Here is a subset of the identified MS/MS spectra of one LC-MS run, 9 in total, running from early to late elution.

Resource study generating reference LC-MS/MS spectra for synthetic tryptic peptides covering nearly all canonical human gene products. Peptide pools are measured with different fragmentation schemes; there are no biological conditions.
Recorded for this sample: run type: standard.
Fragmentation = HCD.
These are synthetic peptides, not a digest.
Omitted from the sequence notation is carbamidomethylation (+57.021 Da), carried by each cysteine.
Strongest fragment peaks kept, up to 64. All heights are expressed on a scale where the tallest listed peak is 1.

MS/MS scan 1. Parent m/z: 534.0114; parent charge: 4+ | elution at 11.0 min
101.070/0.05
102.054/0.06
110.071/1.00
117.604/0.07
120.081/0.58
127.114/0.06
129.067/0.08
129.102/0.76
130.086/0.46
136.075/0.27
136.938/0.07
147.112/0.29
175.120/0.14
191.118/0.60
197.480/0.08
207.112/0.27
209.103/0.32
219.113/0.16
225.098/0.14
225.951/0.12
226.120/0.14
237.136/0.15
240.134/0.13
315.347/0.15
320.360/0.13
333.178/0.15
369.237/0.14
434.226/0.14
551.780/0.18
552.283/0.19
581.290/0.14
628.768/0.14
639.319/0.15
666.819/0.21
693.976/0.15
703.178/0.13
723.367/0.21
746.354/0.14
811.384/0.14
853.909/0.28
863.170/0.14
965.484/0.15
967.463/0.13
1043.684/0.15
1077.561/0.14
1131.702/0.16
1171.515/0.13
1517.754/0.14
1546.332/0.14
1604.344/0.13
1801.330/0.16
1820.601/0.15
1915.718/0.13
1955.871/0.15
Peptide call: AFAHSSSLTEHHRTHTGEK 99%
Chemical formula: C90H137N31O30; Share of listed intensity explained: 55%
Peaks accounted for:
- 102.054: E immonium
- 110.071: H immonium
- 120.081: F immonium
- 129.102: y1-H2O
- 130.086: y1-NH3
- 147.112: y1
- 191.118: a2
- 209.103: y4-NH3²⁺
- 219.113: b2
- 225.098: internal HS
- 333.178: y3
- 434.226: y4
- 551.780: y9²⁺
- 552.283: y9²⁺ M+1
- 666.819: y11²⁺
- 723.367: y12²⁺
- 853.909: y15²⁺
- 965.484: y8

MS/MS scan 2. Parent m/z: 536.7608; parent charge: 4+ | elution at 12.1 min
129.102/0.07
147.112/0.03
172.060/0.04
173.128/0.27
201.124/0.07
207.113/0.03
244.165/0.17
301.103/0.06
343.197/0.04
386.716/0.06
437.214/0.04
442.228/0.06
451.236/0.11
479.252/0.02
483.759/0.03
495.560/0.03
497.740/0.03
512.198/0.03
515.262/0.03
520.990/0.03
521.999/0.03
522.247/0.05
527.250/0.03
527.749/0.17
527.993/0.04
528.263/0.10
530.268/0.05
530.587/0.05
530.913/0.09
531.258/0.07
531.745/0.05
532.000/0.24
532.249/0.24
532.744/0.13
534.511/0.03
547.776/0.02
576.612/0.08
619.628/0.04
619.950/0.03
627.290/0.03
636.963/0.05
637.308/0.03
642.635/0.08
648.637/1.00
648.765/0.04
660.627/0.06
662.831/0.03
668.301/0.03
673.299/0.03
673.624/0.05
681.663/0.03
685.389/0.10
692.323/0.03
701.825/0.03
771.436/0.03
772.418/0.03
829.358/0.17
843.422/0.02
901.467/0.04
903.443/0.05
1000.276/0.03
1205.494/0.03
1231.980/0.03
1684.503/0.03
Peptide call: TVSEDRPQAVSSGHTRCEK 85% / something else 15%
Chemical formula: C85H142N30O33S; Share of listed intensity explained: 33%
Peaks accounted for:
- 129.102: y1-H2O
- 147.112: y1
- 173.128: a2
- 201.124: b2
- 576.612: y15³⁺
- 619.628: y16³⁺
- 648.637: y17³⁺
- 681.663: y18³⁺

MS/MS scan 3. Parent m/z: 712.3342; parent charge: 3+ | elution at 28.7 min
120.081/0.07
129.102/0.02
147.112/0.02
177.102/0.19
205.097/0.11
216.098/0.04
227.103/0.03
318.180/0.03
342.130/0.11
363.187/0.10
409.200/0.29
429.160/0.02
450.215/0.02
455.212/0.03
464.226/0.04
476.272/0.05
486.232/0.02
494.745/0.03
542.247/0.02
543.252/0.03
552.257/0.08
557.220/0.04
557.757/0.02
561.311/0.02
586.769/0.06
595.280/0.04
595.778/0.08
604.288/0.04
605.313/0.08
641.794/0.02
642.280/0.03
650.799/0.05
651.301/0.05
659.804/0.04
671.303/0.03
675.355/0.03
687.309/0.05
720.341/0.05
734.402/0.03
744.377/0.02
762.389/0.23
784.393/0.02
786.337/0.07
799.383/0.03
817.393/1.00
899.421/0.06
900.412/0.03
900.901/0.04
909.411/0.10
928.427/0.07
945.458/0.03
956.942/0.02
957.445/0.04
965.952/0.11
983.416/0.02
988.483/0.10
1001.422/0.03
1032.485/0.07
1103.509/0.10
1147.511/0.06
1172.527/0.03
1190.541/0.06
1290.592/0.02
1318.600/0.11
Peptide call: GFLSRNSPEDSQPDEISEK 99%
Chemical formula: C89H139N25O36; Share of listed intensity explained: 90%
Peaks accounted for:
- 120.081: F immonium
- 129.102: y1-H2O
- 147.112: y1
- 177.102: a2
- 205.097: b2
- 216.098: internal SQ
- 227.103: internal PE
- 318.180: b3
- 342.130: internal PED
- 363.187: y3
- 409.200: y7²⁺
- 429.160: internal SPED
- 455.212: internal PDEI
- 464.226: y8-H2O²⁺
- 476.272: y4
- 486.232: b9-NH3²⁺
- 494.745: b9²⁺
- 542.247: internal PDEIS
- 543.252: b10-H2O²⁺
- 552.257: b10²⁺
- 557.220: internal PEDSQ
- 561.311: b5
- 586.769: b11-H2O²⁺
- 595.778: b11²⁺
- 605.313: y5
- 650.799: b12-H2O²⁺
- 651.301: b12-H2O²⁺ M+1
- 659.804: b12²⁺
- 675.355: b6
- 687.309: y12²⁺
- 720.341: y6
- 744.377: b7-H2O
- 762.389: b7
- 799.383: y7-H2O
- 817.393: y7
- 900.412: y16-H2O²⁺
- 900.901: y16-NH3²⁺
- 909.411: y16²⁺
- 928.427: y8-NH3
- 945.458: y8
- 956.942: y17-H2O²⁺
- 957.445: y17-NH3²⁺
- 965.952: y17²⁺
- 988.483: b9
- 1032.485: y9
- 1103.509: b10
- 1147.511: y10
- 1172.527: b11-H2O
- 1190.541: b11
- 1318.600: b12

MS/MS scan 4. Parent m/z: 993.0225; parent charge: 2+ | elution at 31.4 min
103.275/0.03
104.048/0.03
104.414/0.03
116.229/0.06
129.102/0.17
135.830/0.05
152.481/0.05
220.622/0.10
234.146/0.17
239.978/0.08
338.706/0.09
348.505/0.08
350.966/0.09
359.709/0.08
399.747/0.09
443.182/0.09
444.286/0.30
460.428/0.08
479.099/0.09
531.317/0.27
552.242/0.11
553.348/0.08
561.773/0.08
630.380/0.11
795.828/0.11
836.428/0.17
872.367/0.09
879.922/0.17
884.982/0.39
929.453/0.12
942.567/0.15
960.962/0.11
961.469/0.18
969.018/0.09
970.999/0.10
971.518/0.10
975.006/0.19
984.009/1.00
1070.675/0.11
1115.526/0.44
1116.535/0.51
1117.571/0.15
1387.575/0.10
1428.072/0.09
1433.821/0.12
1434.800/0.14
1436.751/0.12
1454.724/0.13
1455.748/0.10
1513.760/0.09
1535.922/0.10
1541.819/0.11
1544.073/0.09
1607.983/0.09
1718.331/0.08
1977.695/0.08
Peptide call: ESPHTSEFKGAALVSPISK 90%
Chemical formula: C88H141N23O29; Share of listed intensity explained: 39%
Peaks accounted for:
- 129.102: y1-H2O
- 234.146: y2
- 444.286: y4
- 531.317: y5
- 552.242: b5
- 630.380: y6
- 884.982: y17²⁺
- 942.567: y10
- 984.009: p-H2O²⁺
- 1070.675: y11
- 1433.821: y14
- 1436.751: b14-H2O
- 1454.724: b14

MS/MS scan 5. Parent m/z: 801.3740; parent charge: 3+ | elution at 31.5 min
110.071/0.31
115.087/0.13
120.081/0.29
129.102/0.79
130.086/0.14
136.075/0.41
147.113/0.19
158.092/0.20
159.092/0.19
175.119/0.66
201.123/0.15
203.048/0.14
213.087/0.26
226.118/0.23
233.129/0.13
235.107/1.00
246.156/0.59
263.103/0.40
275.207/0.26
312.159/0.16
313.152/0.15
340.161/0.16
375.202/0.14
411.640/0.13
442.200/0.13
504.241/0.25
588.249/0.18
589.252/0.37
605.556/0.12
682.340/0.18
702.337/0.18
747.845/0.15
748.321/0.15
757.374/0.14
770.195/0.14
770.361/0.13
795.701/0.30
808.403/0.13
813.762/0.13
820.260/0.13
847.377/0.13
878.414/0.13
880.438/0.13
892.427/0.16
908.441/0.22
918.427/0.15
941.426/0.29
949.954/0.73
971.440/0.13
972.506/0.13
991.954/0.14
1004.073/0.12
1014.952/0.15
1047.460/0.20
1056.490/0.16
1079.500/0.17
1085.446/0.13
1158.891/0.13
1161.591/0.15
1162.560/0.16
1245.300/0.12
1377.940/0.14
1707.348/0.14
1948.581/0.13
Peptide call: RPQNWPEQYREAVEDEEAR 99%
Chemical formula: C102H152N32O36; Share of listed intensity explained: 38%
Peaks accounted for:
- 136.075: Y immonium
- 158.092: y1-NH3
- 159.092: W immonium
- 175.119: y1
- 246.156: y2
- 340.161: internal PQN
- 375.202: y3
- 504.241: y4
- 682.340: b5
- 747.845: y12²⁺
- 748.321: y6
- 795.701: p-NH3³⁺
- 847.377: y7
- 880.438: a7
- 892.427: b14²⁺
- 908.441: b7
- 918.427: y8
- 941.426: b15-NH3²⁺
- 949.954: b15²⁺
- 1047.460: y9

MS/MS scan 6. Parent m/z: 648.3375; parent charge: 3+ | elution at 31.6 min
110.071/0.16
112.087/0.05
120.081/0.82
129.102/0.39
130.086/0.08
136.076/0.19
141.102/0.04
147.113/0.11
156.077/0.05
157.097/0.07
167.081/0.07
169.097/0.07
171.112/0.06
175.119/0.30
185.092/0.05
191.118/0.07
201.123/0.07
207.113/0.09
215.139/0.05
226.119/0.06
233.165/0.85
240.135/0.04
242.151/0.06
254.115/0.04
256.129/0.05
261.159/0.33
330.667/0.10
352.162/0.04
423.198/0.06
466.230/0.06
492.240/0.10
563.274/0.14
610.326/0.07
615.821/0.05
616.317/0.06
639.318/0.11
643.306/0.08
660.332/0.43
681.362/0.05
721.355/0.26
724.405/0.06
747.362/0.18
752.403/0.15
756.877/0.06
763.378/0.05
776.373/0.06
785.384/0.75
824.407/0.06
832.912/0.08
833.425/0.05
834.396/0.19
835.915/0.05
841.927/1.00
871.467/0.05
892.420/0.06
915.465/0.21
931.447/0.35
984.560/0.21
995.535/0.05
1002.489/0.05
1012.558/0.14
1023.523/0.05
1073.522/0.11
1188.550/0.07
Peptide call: LFLGAPRDAAPSSPASTER 99%
Chemical formula: C84H135N25O28; Share of listed intensity explained: 76%
Peaks accounted for:
- 112.087: R-NH3 immonium
- 120.081: F immonium
- 141.102: internal AP-CO
- 157.097: internal PS-CO
- 167.081: internal PS-H2O
- 169.097: internal AP
- 171.112: internal LG
- 175.119: y1
- 185.092: internal PS
- 226.119: internal GAP
- 233.165: a2
- 240.135: internal AAP
- 242.151: internal LGA
- 256.129: internal APS
- 261.159: b2
- 330.667: y6²⁺
- 466.230: y9²⁺
- 492.240: y4
- 563.274: y5
- 643.306: y6-NH3
- 660.332: y6
- 721.355: y14²⁺
- 747.362: y7
- 756.877: y15²⁺
- 776.373: y16-H2O²⁺
- 785.384: y16²⁺
- 834.396: y8
- 841.927: y17²⁺
- 915.465: y18²⁺
- 931.447: y9
- 984.560: a10
- 995.535: b10-NH3
- 1002.489: y10
- 1012.558: b10
- 1073.522: y11
- 1188.550: y12

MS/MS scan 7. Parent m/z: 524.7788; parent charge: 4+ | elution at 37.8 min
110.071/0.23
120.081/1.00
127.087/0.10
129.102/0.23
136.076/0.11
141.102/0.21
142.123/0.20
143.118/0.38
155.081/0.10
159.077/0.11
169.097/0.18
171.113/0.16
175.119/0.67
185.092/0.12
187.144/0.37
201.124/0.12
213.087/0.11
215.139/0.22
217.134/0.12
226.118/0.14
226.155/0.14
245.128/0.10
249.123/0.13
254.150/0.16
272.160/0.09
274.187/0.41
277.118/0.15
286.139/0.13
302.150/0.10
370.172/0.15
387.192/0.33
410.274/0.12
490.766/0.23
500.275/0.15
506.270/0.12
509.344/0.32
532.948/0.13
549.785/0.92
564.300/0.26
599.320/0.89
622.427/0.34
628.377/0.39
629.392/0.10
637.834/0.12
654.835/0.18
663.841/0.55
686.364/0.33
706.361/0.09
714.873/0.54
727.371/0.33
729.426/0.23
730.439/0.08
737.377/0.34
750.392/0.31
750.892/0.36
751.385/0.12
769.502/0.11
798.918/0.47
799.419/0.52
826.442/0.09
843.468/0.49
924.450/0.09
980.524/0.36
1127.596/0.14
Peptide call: ITGLDPAGPFFHNTPKEVR 99%
Chemical formula: C96H146N26O27; Share of listed intensity explained: 64%
Peaks accounted for:
- 110.071: H immonium
- 120.081: F immonium
- 127.087: internal GP-CO
- 141.102: internal PA-CO
- 143.118: internal GL-CO
- 155.081: internal GP
- 159.077: internal TG
- 169.097: internal PA
- 171.113: internal GL
- 175.119: y1
- 185.092: internal DP-CO
- 187.144: a2
- 213.087: internal DP
- 215.139: b2
- 217.134: internal PF-CO
- 226.118: internal PAG
- 226.155: internal PK
- 245.128: internal PF
- 254.150: b3-H2O
- 272.160: b3
- 274.187: y2
- 286.139: internal GLD
- 302.150: internal GPF
- 490.766: y8²⁺
- 500.275: b5
- 532.948: y14³⁺
- 564.300: y9²⁺
- 628.377: y5
- 637.834: y10²⁺
- 686.364: y11²⁺
- 706.361: y12-NH3²⁺
- 714.873: y12²⁺
- 729.426: y6
- 750.392: y13²⁺
- 750.892: y13²⁺ M+1
- 798.918: y14²⁺
- 799.419: y14²⁺ M+1
- 826.442: y7-NH3
- 843.468: y7
- 980.524: y8
- 1127.596: y9

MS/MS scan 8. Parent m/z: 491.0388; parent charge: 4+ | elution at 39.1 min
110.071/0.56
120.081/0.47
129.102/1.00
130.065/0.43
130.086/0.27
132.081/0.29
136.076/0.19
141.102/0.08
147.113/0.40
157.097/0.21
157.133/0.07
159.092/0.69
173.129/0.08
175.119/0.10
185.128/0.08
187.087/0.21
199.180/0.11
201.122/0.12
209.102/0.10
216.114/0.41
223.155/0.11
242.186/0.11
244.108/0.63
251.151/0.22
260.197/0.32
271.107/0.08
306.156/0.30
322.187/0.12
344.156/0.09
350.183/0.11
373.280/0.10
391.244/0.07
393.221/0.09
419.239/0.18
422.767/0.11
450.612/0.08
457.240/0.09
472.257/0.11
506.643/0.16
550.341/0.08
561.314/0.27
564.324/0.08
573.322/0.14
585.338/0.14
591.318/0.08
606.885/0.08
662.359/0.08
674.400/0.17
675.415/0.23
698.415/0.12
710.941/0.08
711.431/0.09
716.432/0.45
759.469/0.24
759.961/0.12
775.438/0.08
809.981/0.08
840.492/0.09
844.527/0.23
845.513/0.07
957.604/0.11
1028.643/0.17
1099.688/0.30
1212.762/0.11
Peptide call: VGWTPAHLAALKGNTAILK 99%
Chemical formula: C91H149N25O23; Share of listed intensity explained: 71%
Peaks accounted for:
- 110.071: H immonium
- 129.102: a2
- 130.086: y1-NH3
- 147.113: y1
- 157.097: b2
- 157.133: internal LA-CO
- 159.092: W immonium
- 185.128: internal LA
- 209.102: internal AH
- 216.114: internal GW-CO
- 223.155: internal HL-CO
- 242.186: y2-H2O
- 244.108: internal GW
- 251.151: internal HL
- 260.197: y2
- 306.156: internal PAH
- 322.187: internal AHL
- 344.156: internal GNTA
- 373.280: y3
- 393.221: internal AHLA
- 419.239: internal PAHL
- 422.767: y8²⁺
- 450.612: y13³⁺
- 506.643: y15³⁺
- 550.341: y11²⁺
- 561.314: internal PAHLAA
- 606.885: y12²⁺
- 675.415: y13²⁺
- 698.415: y7-H2O
- 710.941: y14²⁺
- 716.432: y7
- 759.469: y15²⁺
- 809.981: y16²⁺
- 844.527: y8
- 957.604: y9
- 1028.643: y10
- 1099.688: y11
- 1212.762: y12

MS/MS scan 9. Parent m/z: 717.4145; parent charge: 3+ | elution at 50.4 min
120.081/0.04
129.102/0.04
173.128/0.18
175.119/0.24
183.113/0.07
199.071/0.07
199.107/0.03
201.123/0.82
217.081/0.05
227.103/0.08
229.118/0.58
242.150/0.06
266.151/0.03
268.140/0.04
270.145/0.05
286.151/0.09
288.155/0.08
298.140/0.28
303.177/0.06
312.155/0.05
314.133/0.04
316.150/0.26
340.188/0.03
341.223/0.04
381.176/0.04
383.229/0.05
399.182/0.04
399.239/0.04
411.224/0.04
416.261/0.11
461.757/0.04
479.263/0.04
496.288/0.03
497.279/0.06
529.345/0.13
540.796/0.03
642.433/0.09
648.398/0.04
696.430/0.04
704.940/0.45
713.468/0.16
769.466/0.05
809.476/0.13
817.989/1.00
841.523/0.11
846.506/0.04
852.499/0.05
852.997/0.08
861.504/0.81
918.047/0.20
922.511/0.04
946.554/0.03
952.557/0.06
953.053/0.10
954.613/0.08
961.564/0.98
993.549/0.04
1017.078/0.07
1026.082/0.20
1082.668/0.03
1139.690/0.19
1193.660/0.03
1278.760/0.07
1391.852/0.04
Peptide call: VESLSPELRGQLQALLLQR 99%
Chemical formula: C94H164N28O29; Share of listed intensity explained: 88%
Peaks accounted for:
- 175.119: y1
- 199.071: internal ES-H2O
- 199.107: internal PE-CO
- 201.123: a2
- 217.081: internal ES
- 227.103: internal PE
- 229.118: b2
- 242.150: internal QL
- 286.151: y2-NH3
- 288.155: a3
- 298.140: b3-H2O
- 303.177: y2
- 314.133: internal SPE
- 316.150: b3
- 340.188: internal PEL
- 399.239: y3-NH3
- 411.224: b4-H2O
- 416.261: y3
- 496.288: internal PELR
- 529.345: y4
- 642.433: y5
- 648.398: y11²⁺
- 704.940: y12²⁺
- 713.468: y6
- 769.466: y13²⁺
- 809.476: y14-NH3²⁺
- 817.989: y14²⁺
- 841.523: y7
- 852.499: y15-H2O²⁺
- 852.997: y15-NH3²⁺
- 861.504: y15²⁺
- 918.047: y16²⁺
- 952.557: y17-H2O²⁺
- 953.053: y17-NH3²⁺
- 954.613: y8
- 961.564: y17²⁺
- 1017.078: y18-H2O²⁺
- 1026.082: y18²⁺
- 1082.668: y9
- 1139.690: y10
- 1278.760: y11-NH3
- 1391.852: y12-NH3